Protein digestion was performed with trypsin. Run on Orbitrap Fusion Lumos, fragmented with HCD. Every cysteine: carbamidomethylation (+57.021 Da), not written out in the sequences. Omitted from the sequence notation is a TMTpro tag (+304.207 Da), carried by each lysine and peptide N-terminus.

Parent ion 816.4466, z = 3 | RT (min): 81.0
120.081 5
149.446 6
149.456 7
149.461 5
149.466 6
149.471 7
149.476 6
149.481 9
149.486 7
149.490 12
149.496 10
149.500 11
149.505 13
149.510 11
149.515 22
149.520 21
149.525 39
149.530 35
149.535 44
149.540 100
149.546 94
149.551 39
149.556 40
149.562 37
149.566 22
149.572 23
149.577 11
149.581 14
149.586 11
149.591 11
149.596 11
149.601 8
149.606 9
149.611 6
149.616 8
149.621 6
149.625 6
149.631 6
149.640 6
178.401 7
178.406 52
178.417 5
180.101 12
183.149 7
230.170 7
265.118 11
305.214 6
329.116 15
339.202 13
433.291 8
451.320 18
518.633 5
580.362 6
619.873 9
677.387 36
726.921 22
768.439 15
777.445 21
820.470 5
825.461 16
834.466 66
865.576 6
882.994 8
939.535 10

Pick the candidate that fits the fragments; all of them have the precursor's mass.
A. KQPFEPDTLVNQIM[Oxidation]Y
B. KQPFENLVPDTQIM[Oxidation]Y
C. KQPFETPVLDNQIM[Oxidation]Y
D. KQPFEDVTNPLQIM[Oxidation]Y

D, sequence KQPFEDVTNPLQIM[Oxidation]Y.

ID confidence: near certain, 99%
Peak annotations: 120.08 (imm F); 265.12 (y2-64); 305.21 (cleaved tag); 329.12 (y2); 339.20 (internal PLQ); 433.29 (b2(2+)); 619.87 (b5(2+)); 677.39 (b6(2+)); 726.92 (b7(2+)); 768.44 (b8-18(2+)); 777.45 (b8(2+)); 825.46 (b9-18(2+)); 834.47 (b9(2+)); 865.58 (b2); 882.99 (b10(2+)); 939.54 (b11(2+))